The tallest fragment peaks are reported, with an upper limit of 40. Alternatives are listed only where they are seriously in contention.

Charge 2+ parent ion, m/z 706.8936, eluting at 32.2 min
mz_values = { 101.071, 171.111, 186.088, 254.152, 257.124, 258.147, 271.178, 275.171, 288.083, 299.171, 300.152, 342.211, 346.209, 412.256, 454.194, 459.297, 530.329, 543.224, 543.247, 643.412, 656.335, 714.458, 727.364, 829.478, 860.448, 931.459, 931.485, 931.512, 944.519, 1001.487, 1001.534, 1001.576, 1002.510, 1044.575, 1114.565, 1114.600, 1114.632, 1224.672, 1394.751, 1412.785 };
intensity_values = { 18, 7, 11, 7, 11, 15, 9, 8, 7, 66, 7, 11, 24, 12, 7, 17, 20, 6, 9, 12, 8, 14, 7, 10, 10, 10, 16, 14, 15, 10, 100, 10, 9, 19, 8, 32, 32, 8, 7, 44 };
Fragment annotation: 275.17 (y2), 346.21 (y3), 459.30 (y4), 530.33 (y5), 643.41 (y6), 714.46 (y7), 829.48 (y8), 944.52 (y9), 1001.53 (y10), 1114.60 (y11), 171.11 (b2), 299.17 (b3), 412.26 (b4), 258.15 (y2-17), 1224.67 (y12-18), 271.18 (a3), 186.09 (int(GQ)), 288.08 (int(GDD)), 101.07 (immonium Q)
Candidate: IGQLGDDALALAQK, almost certain, 99%
Monoisotopic mass: 1411.7671 Da; Explained intensity: 61%; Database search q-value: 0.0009; Observed mass: 1411.773 Da

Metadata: Sample species: Schistosoma haematobium. Sample details: strain: Egyptian strain. Proteolytic enzyme: trypsin. Acquired on TripleTOF 5600.